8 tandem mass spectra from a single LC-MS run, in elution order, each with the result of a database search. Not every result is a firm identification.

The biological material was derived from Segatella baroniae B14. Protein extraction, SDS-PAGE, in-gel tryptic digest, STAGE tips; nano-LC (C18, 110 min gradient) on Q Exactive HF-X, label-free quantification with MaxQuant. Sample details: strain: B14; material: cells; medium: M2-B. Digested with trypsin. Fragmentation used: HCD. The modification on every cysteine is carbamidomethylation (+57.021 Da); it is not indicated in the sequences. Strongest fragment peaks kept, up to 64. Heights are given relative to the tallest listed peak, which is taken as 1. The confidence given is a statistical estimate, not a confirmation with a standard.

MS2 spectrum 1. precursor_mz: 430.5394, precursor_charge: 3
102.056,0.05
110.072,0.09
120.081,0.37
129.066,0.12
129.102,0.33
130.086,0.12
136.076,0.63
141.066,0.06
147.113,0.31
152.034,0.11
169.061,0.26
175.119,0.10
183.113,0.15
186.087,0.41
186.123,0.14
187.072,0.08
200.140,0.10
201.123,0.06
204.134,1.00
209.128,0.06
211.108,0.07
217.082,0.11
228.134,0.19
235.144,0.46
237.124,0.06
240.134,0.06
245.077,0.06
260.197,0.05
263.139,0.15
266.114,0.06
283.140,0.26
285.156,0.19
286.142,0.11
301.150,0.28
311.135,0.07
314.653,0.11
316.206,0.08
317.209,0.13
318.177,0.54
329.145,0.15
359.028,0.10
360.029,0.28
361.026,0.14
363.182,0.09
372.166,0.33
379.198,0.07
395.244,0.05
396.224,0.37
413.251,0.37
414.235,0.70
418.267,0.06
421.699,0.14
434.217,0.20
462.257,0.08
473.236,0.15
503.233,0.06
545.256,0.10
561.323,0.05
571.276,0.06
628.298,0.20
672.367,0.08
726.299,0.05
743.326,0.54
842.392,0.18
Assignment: GQVYVN[Deamidated]GHAMGR (0.99)
Formula: C54H84N18O17S | Mass error: -1.5 ppm
Peak labels:
102.056,0.05 ?
110.072,0.09 imm H
120.081,0.37 ?
129.066,0.12 ?
129.102,0.33 ?
130.086,0.12 ?
136.076,0.63 imm Y
141.066,0.06 ?
147.113,0.31 ?
152.034,0.11 ?
169.061,0.26 b2-NH3
175.119,0.10 y1
183.113,0.15 ?
186.087,0.41 b2
186.123,0.14 ?
187.072,0.08 ?
200.140,0.10 ?
201.123,0.06 ?
204.134,1.00 ?
209.128,0.06 ?
211.108,0.07 ?
217.082,0.11 ?
228.134,0.19 ?
235.144,0.46 ?
237.124,0.06 ?
240.134,0.06 ?
245.077,0.06 ?
260.197,0.05 ?
263.139,0.15 ?
266.114,0.06 ?
283.140,0.26 ?
285.156,0.19 b3
286.142,0.11 y5^2
301.150,0.28 ?
311.135,0.07 ?
314.653,0.11 y6^2
316.206,0.08 ?
317.209,0.13 ?
318.177,0.54 ?
329.145,0.15 ?
359.028,0.10 ?
360.029,0.28 ?
361.026,0.14 ?
363.182,0.09 y3
372.166,0.33 y7^2
379.198,0.07 ?
395.244,0.05 ?
396.224,0.37 ?
413.251,0.37 ?
414.235,0.70 ?
418.267,0.06 ?
421.699,0.14 y8^2
434.217,0.20 y4
462.257,0.08 ?
473.236,0.15 ?
503.233,0.06 y9^2
545.256,0.10 ?
561.323,0.05 ?
571.276,0.06 y5
628.298,0.20 y6
672.367,0.08 ?
726.299,0.05 y7-NH3
743.326,0.54 y7
842.392,0.18 y8

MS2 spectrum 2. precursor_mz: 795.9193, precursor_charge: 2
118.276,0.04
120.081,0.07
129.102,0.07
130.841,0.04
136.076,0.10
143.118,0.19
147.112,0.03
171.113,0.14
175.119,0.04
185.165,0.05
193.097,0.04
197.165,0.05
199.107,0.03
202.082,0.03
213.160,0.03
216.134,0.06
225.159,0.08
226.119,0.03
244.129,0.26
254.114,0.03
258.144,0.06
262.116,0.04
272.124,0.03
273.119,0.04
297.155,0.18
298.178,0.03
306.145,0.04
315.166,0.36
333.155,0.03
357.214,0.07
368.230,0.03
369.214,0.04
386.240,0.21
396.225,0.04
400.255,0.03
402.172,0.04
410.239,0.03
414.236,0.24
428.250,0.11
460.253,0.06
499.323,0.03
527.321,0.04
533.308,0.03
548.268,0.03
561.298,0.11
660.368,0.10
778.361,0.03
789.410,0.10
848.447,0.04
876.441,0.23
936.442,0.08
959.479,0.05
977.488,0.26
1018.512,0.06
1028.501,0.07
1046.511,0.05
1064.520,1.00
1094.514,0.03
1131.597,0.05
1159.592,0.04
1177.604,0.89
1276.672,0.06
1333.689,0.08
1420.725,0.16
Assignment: AVSGVISTSEVTGVT[Formyl]R (0.85)
Formula: C66H115N19O26 | Mass error: -1.3 ppm
Peak labels:
118.276,0.04 ?
120.081,0.07 ?
129.102,0.07 ?
130.841,0.04 ?
136.076,0.10 ?
143.118,0.19 a2
147.112,0.03 ?
171.113,0.14 b2
175.119,0.04 y1
185.165,0.05 VI-CO internal
193.097,0.04 ?
197.165,0.05 ?
199.107,0.03 ?
202.082,0.03 ?
213.160,0.03 VI internal
216.134,0.06 ?
225.159,0.08 ?
226.119,0.03 VSG-H2O internal
244.129,0.26 VSG internal
254.114,0.03 ?
258.144,0.06 b3
262.116,0.04 ?
272.124,0.03 ?
273.119,0.04 ?
297.155,0.18 b4-H2O
298.178,0.03 ?
306.145,0.04 ?
315.166,0.36 b4
333.155,0.03 ?
357.214,0.07 SGVI internal
368.230,0.03 ?
369.214,0.04 ?
386.240,0.21 a5
396.225,0.04 b5-H2O
400.255,0.03 ?
402.172,0.04 ?
410.239,0.03 ?
414.236,0.24 b5
428.250,0.11 ?
460.253,0.06 y4
499.323,0.03 a6
527.321,0.04 b6
533.308,0.03 ?
548.268,0.03 ?
561.298,0.11 y5
660.368,0.10 y6
778.361,0.03 ?
789.410,0.10 y7
848.447,0.04 ?
876.441,0.23 y8
936.442,0.08 ?
959.479,0.05 y9-H2O
977.488,0.26 y9
1018.512,0.06 ?
1028.501,0.07 ?
1046.511,0.05 y10-H2O
1064.520,1.00 y10
1094.514,0.03 ?
1131.597,0.05 b12
1159.592,0.04 y11-H2O
1177.604,0.89 y11
1276.672,0.06 y12
1333.689,0.08 y13
1420.725,0.16 y14

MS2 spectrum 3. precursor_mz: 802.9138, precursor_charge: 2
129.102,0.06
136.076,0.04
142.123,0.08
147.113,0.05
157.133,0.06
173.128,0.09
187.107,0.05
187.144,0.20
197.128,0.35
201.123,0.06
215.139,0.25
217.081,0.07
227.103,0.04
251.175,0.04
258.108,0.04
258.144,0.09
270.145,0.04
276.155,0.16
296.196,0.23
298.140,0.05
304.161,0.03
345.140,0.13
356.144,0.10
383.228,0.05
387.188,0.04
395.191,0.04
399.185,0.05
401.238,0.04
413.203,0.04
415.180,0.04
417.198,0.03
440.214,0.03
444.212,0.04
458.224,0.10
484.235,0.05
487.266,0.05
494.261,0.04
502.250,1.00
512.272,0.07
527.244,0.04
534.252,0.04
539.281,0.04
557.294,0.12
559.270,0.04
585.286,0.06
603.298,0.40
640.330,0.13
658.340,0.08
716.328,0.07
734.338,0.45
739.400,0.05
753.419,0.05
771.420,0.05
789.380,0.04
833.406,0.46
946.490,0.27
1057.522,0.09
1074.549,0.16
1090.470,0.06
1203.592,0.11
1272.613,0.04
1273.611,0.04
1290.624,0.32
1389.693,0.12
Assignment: ITVSEQLVMTPEEK picked at isotope +1 (0.99)
Formula: C69H118N16O25S
Peak labels:
129.102,0.06 y1-H2O
136.076,0.04 ?
142.123,0.08 ?
147.113,0.05 y1
157.133,0.06 ?
173.128,0.09 TV-CO internal
187.107,0.05 VS internal
187.144,0.20 a2
197.128,0.35 b2-H2O
201.123,0.06 TV internal
215.139,0.25 b2
217.081,0.07 SE internal
227.103,0.04 PE internal
251.175,0.04 ?
258.108,0.04 EQ internal
258.144,0.09 y2-H2O
270.145,0.04 ?
276.155,0.16 y2
296.196,0.23 b3-H2O
298.140,0.05 ?
304.161,0.03 ?
345.140,0.13 SEQ internal
356.144,0.10 PEE internal
383.228,0.05 b4-H2O
387.188,0.04 y3-H2O
395.191,0.04 ?
399.185,0.05 ?
401.238,0.04 b4
413.203,0.04 ?
415.180,0.04 ?
417.198,0.03 TVSE internal
440.214,0.03 ?
444.212,0.04 ?
458.224,0.10 SEQL internal
484.235,0.05 y4-H2O
487.266,0.05 ?
494.261,0.04 ?
502.250,1.00 y4
512.272,0.07 b5-H2O
527.244,0.04 ?
534.252,0.04 ?
539.281,0.04 ?
557.294,0.12 ?
559.270,0.04 ?
585.286,0.06 y5-H2O
603.298,0.40 y5
640.330,0.13 b6-H2O
658.340,0.08 b6
716.328,0.07 y6-H2O
734.338,0.45 y6
739.400,0.05 ?
753.419,0.05 b7-H2O
771.420,0.05 b7
789.380,0.04 ?
833.406,0.46 y7
946.490,0.27 y8
1057.522,0.09 y9-NH3
1074.549,0.16 y9
1090.470,0.06 ?
1203.592,0.11 y10
1272.613,0.04 y11-H2O
1273.611,0.04 y11-H2O+i
1290.624,0.32 y11
1389.693,0.12 y12

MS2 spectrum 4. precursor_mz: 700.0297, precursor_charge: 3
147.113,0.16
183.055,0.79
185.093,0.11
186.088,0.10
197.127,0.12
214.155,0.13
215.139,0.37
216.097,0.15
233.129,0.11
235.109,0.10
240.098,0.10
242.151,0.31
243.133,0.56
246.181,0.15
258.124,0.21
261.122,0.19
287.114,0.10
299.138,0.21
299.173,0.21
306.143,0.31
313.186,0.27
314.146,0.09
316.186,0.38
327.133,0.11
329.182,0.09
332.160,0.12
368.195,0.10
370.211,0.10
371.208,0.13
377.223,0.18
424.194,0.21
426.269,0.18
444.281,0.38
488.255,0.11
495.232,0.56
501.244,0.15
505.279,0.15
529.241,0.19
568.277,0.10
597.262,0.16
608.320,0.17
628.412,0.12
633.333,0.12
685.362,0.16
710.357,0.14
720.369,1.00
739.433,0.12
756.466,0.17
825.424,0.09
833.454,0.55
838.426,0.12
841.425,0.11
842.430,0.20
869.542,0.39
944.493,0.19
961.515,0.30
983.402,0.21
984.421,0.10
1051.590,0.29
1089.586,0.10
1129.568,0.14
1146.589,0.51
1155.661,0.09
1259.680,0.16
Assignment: AAYYAGIQIGQQISQQMVK picked at isotope +1 (0.98)
Formula: C93H149N25O28S
Peak labels:
147.113,0.16 y1
183.055,0.79 ?
185.093,0.11 ?
186.088,0.10 ?
197.127,0.12 ?
214.155,0.13 ?
215.139,0.37 ?
216.097,0.15 ?
233.129,0.11 ?
235.109,0.10 ?
240.098,0.10 ?
242.151,0.31 AGI internal
243.133,0.56 ?
246.181,0.15 y2
258.124,0.21 ?
261.122,0.19 ?
287.114,0.10 ?
299.138,0.21 ?
299.173,0.21 GIQ internal
306.143,0.31 b3
313.186,0.27 ?
314.146,0.09 GQQ internal
316.186,0.38 ?
327.133,0.11 ?
329.182,0.09 QIS internal
332.160,0.12 ?
368.195,0.10 ?
370.211,0.10 QQI internal
371.208,0.13 ?
377.223,0.18 y3
424.194,0.21 ?
426.269,0.18 ?
444.281,0.38 ?
488.255,0.11 y4-NH3
495.232,0.56 ?
501.244,0.15 ?
505.279,0.15 y4
529.241,0.19 ?
568.277,0.10 ?
597.262,0.16 b6
608.320,0.17 ?
628.412,0.12 ?
633.333,0.12 y5
685.362,0.16 y12-H2O^2
710.357,0.14 b7
720.369,1.00 y6
739.433,0.12 ?
756.466,0.17 ?
825.424,0.09 ?
833.454,0.55 y7
838.426,0.12 ?
841.425,0.11 ?
842.430,0.20 ?
869.542,0.39 ?
944.493,0.19 y8-NH3
961.515,0.30 y8
983.402,0.21 ?
984.421,0.10 ?
1051.590,0.29 ?
1089.586,0.10 y9
1129.568,0.14 y10-NH3
1146.589,0.51 y10
1155.661,0.09 ?
1259.680,0.16 y11

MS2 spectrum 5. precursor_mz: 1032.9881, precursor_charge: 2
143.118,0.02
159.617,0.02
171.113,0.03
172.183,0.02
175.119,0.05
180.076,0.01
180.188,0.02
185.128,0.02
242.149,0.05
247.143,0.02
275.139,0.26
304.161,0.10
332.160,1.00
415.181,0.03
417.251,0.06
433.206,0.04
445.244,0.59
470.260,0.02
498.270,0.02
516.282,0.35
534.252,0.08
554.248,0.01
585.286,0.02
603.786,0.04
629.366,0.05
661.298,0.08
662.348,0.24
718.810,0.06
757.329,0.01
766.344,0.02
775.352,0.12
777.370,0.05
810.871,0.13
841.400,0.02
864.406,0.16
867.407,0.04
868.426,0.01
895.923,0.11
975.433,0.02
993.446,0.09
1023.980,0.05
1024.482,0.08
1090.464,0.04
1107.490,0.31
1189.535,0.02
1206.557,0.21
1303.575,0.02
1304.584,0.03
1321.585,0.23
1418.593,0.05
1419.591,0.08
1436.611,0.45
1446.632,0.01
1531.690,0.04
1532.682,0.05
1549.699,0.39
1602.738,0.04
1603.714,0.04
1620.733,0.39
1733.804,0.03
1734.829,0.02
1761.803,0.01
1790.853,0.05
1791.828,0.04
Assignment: [Formyl]-FVGLALDDVNESDKTEER (0.85)
Formula: C87H137N23O35 | Mass error: -1.5 ppm
Peak labels:
143.118,0.02 GL-CO internal
159.617,0.02 ?
171.113,0.03 GL internal
172.183,0.02 ?
175.119,0.05 y1
180.076,0.01 ?
180.188,0.02 ?
185.128,0.02 LA internal
242.149,0.05 GLA internal
247.143,0.02 a2
275.139,0.26 b2
304.161,0.10 y2
332.160,1.00 b3
415.181,0.03 ALDD internal
417.251,0.06 a4
433.206,0.04 y3
445.244,0.59 b4
470.260,0.02 ?
498.270,0.02 b5-H2O
516.282,0.35 b5
534.252,0.08 y4
554.248,0.01 y9^2
585.286,0.02 ?
603.786,0.04 y10^2
629.366,0.05 b6
661.298,0.08 y11^2
662.348,0.24 y5
718.810,0.06 y12^2
757.329,0.01 ?
766.344,0.02 y13-H2O^2
775.352,0.12 y13^2
777.370,0.05 y6
810.871,0.13 y14^2
841.400,0.02 ?
864.406,0.16 y7
867.407,0.04 y15^2
868.426,0.01 ?
895.923,0.11 y16^2
975.433,0.02 y8-H2O
993.446,0.09 y8
1023.980,0.05 precursor-H2O^2
1024.482,0.08 precursor-NH3^2
1090.464,0.04 y9-NH3
1107.490,0.31 y9
1189.535,0.02 y10-NH3
1206.557,0.21 y10
1303.575,0.02 y11-H2O
1304.584,0.03 y11-H2O+i
1321.585,0.23 y11
1418.593,0.05 y12-H2O
1419.591,0.08 y12-NH3
1436.611,0.45 y12
1446.632,0.01 ?
1531.690,0.04 y13-H2O
1532.682,0.05 y13-NH3
1549.699,0.39 y13
1602.738,0.04 ?
1603.714,0.04 y14-NH3
1620.733,0.39 y14
1733.804,0.03 y15
1734.829,0.02 ?
1761.803,0.01 b16
1790.853,0.05 y16
1791.828,0.04 ?

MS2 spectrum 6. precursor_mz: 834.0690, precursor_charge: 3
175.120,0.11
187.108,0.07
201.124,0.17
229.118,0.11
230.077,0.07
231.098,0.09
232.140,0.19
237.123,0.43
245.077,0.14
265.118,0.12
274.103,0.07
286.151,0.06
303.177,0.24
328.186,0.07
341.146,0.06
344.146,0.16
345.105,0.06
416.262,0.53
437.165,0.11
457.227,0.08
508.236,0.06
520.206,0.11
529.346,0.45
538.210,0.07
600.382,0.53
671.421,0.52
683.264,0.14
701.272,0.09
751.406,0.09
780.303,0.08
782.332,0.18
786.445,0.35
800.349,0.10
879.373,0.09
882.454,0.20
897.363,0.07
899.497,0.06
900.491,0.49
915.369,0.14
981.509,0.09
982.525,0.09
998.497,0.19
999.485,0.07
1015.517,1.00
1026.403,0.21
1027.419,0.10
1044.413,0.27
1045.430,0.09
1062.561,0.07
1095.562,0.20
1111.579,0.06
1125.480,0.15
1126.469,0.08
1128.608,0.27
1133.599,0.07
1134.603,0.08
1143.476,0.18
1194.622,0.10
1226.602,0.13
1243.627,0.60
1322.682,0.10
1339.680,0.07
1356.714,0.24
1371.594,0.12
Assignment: TYSGEYVDEVLDIDNDAAILAGR picked at isotope +1 (0.99)
Formula: C108H167N27O41
Peak labels:
175.120,0.11 y1
187.108,0.07 ?
201.124,0.17 EV-CO internal
229.118,0.11 EV internal
230.077,0.07 DN internal
231.098,0.09 ?
232.140,0.19 y2
237.123,0.43 a2
245.077,0.14 DE internal
265.118,0.12 b2
274.103,0.07 SGE internal
286.151,0.06 y3-NH3
303.177,0.24 y3
328.186,0.07 VLD internal
341.146,0.06 ?
344.146,0.16 VDE internal
345.105,0.06 DND internal
416.262,0.53 y4
437.165,0.11 YSGE internal
457.227,0.08 DEVL internal
508.236,0.06 ?
520.206,0.11 b5-H2O
529.346,0.45 y5
538.210,0.07 b5
600.382,0.53 y6
671.421,0.52 y7
683.264,0.14 b6-H2O
701.272,0.09 b6
751.406,0.09 ?
780.303,0.08 ?
782.332,0.18 b7-H2O
786.445,0.35 y8
800.349,0.10 b7
879.373,0.09 ?
882.454,0.20 ?
897.363,0.07 b8-H2O
899.497,0.06 ?
900.491,0.49 y9
915.369,0.14 b8
981.509,0.09 ?
982.525,0.09 ?
998.497,0.19 y10-NH3
999.485,0.07 ?
1015.517,1.00 y10
1026.403,0.21 b9-H2O
1027.419,0.10 ?
1044.413,0.27 b9
1045.430,0.09 ?
1062.561,0.07 ?
1095.562,0.20 ?
1111.579,0.06 y11-NH3
1125.480,0.15 b10-H2O
1126.469,0.08 ?
1128.608,0.27 y11
1133.599,0.07 ?
1134.603,0.08 ?
1143.476,0.18 b10
1194.622,0.10 ?
1226.602,0.13 y12-NH3
1243.627,0.60 y12
1322.682,0.10 ?
1339.680,0.07 y13-NH3
1356.714,0.24 y13
1371.594,0.12 b12

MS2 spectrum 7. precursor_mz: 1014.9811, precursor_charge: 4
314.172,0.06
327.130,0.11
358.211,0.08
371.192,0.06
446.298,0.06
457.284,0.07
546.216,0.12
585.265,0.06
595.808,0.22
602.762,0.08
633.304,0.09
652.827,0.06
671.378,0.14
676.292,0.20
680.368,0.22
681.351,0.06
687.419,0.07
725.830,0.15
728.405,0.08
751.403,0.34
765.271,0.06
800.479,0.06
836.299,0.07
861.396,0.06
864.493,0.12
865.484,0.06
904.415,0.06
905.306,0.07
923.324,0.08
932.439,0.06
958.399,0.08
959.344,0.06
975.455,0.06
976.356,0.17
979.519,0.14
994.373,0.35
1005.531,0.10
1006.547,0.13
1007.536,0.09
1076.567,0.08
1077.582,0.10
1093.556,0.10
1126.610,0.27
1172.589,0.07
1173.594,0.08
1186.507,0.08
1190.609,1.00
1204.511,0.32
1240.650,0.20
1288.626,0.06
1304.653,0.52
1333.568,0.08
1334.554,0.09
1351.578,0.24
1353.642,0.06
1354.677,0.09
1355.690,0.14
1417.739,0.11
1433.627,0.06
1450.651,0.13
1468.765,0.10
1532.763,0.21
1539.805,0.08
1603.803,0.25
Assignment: YDAEGNDASAPLFVVDGVAYN[Deamidated]GNIADINPNDIASM[Oxidation]SVLK (0.65); else YDAEGNDASAPLFVVDGVAYNGNIADINPNDIASM[Oxidation]SVLK picked at isotope +1 (0.10); else YDAEGNDASAPLFVVDGVAYNGN[Deamidated]IADINPNDIASM[Oxidation]SVLK (0.10)
Peak labels (best match):
314.172,0.06 VVD internal
327.130,0.11 PND internal
358.211,0.08 PLF internal
371.192,0.06 VVDG internal
446.298,0.06 y4
457.284,0.07 PLFV internal
546.216,0.12 ?
585.265,0.06 ?
595.808,0.22 y11^2
602.762,0.08 ?
633.304,0.09 ?
652.827,0.06 y12^2
671.378,0.14 PLFVVD internal
676.292,0.20 ?
680.368,0.22 y6
681.351,0.06 ?
687.419,0.07 ?
725.830,0.15 ?
728.405,0.08 ?
751.403,0.34 y7
765.271,0.06 b7
800.479,0.06 ?
836.299,0.07 b8
861.396,0.06 ?
864.493,0.12 y8
865.484,0.06 ?
904.415,0.06 ?
905.306,0.07 ?
923.324,0.08 ?
932.439,0.06 ?
958.399,0.08 ?
959.344,0.06 ?
975.455,0.06 ?
976.356,0.17 b10-H2O
979.519,0.14 y9
994.373,0.35 b10
1005.531,0.10 ?
1006.547,0.13 ?
1007.536,0.09 ?
1076.567,0.08 ?
1077.582,0.10 ?
1093.556,0.10 y10
1126.610,0.27 y11-CH4SO
1172.589,0.07 y11-H2O
1173.594,0.08 y11-NH3
1186.507,0.08 b12-H2O
1190.609,1.00 y11
1204.511,0.32 b12
1240.650,0.20 y12-CH4SO
1288.626,0.06 ?
1304.653,0.52 y12
1333.568,0.08 b13-H2O
1334.554,0.09 b13-NH3
1351.578,0.24 b13
1353.642,0.06 ?
1354.677,0.09 ?
1355.690,0.14 ?
1417.739,0.11 y13
1433.627,0.06 b14-NH3
1450.651,0.13 b14
1468.765,0.10 y14-CH4SO
1532.763,0.21 y14
1539.805,0.08 y15-CH4SO
1603.803,0.25 y15

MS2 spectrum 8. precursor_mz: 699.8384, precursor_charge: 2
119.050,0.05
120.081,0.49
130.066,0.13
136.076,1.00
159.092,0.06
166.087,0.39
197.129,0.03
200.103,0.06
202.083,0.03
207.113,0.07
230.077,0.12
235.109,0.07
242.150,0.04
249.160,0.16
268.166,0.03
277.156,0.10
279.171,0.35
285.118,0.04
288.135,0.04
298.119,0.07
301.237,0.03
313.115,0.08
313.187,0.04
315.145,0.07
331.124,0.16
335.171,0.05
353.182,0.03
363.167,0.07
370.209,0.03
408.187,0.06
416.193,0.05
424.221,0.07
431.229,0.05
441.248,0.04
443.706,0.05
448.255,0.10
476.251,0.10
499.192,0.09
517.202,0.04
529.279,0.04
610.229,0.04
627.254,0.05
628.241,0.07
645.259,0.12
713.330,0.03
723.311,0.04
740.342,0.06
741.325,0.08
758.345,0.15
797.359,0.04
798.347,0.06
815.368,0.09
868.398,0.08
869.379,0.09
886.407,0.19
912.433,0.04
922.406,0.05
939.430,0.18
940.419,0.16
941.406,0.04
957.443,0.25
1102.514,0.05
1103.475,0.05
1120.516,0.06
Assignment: NN[Deamidated]TWQIGAAYLF (0.85); else N[Deamidated]NTWQIGAAYLF (0.15)
Formula: C66H91N15O19 | Mass error: +0.5 ppm
Peak labels (best match):
119.050,0.05 ?
120.081,0.49 imm F
130.066,0.13 ?
136.076,1.00 imm Y
159.092,0.06 imm W
166.087,0.39 y1
197.129,0.03 ?
200.103,0.06 GAA internal
202.083,0.03 a2
207.113,0.07 AY-CO internal
230.077,0.12 b2
235.109,0.07 AY internal
242.150,0.04 QI internal
249.160,0.16 YL-CO internal
268.166,0.03 ?
277.156,0.10 YL internal
279.171,0.35 y2
285.118,0.04 ?
288.135,0.04 TW internal
298.119,0.07 ?
301.237,0.03 ?
313.115,0.08 b3-H2O
313.187,0.04 IGAA internal
315.145,0.07 WQ internal
331.124,0.16 b3
335.171,0.05 ?
353.182,0.03 ?
363.167,0.07 GAAY internal
370.209,0.03 QIGA internal
408.187,0.06 ?
416.193,0.05 TWQ internal
424.221,0.07 y3-H2O
431.229,0.05 ?
441.248,0.04 ?
443.706,0.05 ?
448.255,0.10 ?
476.251,0.10 ?
499.192,0.09 b4-H2O
517.202,0.04 b4
529.279,0.04 TWQI internal
610.229,0.04 ?
627.254,0.05 b5-H2O
628.241,0.07 b5-NH3
645.259,0.12 b5
713.330,0.03 ?
723.311,0.04 ?
740.342,0.06 b6-H2O
741.325,0.08 b6-NH3
758.345,0.15 b6
797.359,0.04 b7-H2O
798.347,0.06 b7-NH3
815.368,0.09 b7
868.398,0.08 b8-H2O
869.379,0.09 b8-NH3
886.407,0.19 b8
912.433,0.04 ?
922.406,0.05 ?
939.430,0.18 b9-H2O
940.419,0.16 b9-NH3
941.406,0.04 ?
957.443,0.25 b9
1102.514,0.05 ?
1103.475,0.05 b10-NH3
1120.516,0.06 b10